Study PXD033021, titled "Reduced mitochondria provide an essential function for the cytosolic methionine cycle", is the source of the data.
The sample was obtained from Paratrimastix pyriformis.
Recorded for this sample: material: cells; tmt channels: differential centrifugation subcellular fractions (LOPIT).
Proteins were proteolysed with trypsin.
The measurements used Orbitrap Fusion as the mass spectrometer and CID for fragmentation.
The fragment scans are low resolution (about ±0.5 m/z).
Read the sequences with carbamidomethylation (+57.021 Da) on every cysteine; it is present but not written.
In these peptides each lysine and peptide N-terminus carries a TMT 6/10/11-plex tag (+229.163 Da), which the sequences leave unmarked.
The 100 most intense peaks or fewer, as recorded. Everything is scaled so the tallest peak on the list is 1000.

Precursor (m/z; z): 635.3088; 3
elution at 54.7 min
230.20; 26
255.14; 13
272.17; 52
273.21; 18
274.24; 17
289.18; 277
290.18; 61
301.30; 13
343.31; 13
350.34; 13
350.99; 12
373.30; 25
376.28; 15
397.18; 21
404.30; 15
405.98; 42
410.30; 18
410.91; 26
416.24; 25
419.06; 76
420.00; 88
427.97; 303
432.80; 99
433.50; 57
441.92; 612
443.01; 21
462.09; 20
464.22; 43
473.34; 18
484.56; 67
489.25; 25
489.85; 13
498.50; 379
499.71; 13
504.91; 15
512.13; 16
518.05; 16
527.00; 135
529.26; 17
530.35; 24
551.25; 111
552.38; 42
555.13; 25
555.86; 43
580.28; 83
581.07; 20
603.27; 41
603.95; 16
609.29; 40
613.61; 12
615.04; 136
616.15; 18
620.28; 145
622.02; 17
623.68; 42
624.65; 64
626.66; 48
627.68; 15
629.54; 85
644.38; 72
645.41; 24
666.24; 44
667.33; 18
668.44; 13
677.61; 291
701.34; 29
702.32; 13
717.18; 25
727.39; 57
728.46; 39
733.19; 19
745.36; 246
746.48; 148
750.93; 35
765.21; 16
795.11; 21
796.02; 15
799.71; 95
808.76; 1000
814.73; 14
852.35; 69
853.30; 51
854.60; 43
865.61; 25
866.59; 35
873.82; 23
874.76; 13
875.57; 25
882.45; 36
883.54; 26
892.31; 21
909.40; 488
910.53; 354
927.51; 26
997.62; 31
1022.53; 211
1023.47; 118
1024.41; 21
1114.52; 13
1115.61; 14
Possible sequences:
1. ATAGNTHLGGEDFDNR [99%]
Modified residues: only the fixed ones | Monoisotopic mass: 1902.9023 Da | Mass error: +1.2 ppm | Share of listed intensity explained: 71% | Bonds covered: 10 of 15 | Residues whose order the peaks leave open: A1-G4, G10-E11, N15-R16
Assignments: 272.17 (y2-NH3), 289.18 (y2), 432.80 (b7-H2O(2+)), 441.92 (b7(2+)), 498.50 (b8(2+)), 527.00 (b9(2+)), 530.35 (b4), 551.25 (y4), 552.38 (y4 iso1), 580.28 (y10(2+)), 620.28 (b11(2+)), 629.54 (p-H2O(3+)), 644.38 (b5), 645.41 (b5 iso1), 666.24 (y5), 667.33 (y5 iso1), 677.61 (b12(2+)), 727.39 (b6-H2O), 745.36 (b6), 746.48 (b6 iso1), 750.93 (b13(2+)), 799.71 (b14-H2O(2+) or b14-NH3(2+)), 808.76 (b14(2+)), 852.35 (y7), 882.45 (b7), 883.54 (b7 iso1), 892.31 (y8-NH3), 909.40 (y8), 910.53 (y8 iso1), 1022.53 (y9), 1023.47 (y9 iso1)